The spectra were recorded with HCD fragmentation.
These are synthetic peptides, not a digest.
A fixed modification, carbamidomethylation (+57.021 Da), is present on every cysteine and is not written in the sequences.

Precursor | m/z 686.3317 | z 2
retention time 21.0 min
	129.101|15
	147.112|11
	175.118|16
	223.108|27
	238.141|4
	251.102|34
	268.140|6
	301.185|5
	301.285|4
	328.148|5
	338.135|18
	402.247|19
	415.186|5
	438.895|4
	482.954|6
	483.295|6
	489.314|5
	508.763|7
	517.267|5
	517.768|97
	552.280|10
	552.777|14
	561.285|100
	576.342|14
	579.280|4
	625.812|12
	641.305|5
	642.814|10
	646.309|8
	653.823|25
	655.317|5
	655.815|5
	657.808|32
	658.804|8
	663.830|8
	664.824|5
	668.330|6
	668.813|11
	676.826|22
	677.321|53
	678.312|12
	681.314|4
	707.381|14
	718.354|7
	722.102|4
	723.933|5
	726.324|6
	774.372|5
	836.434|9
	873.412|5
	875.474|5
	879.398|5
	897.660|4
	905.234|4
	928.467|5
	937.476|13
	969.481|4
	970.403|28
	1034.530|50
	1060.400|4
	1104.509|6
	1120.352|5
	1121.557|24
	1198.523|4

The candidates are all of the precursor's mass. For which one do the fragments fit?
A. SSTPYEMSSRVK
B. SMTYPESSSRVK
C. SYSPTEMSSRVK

Choice C, SYSPTEMSSRVK. Tally of matched b and y ions: 6 for A, 4 for B and 13 for C.

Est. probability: 99%
Fragment ions: 561.285 -> y10++, 517.768 -> y9++, 677.321 -> precursor-H2O++, 1034.530 -> y9, 251.102 -> b2, 223.108 -> a2, 1121.557 -> y10, 338.135 -> b3, 129.101 -> y1-H2O, 576.342 -> y5, 707.381 -> y6, 552.777 -> y10-NH3++, 937.476 -> y8, 147.112 -> y1, 642.814 -> y11++, 552.280 -> y10-H2O++, 836.434 -> y7, 508.763 -> y9-H2O++, 328.148 -> PTE internal, 489.314 -> y4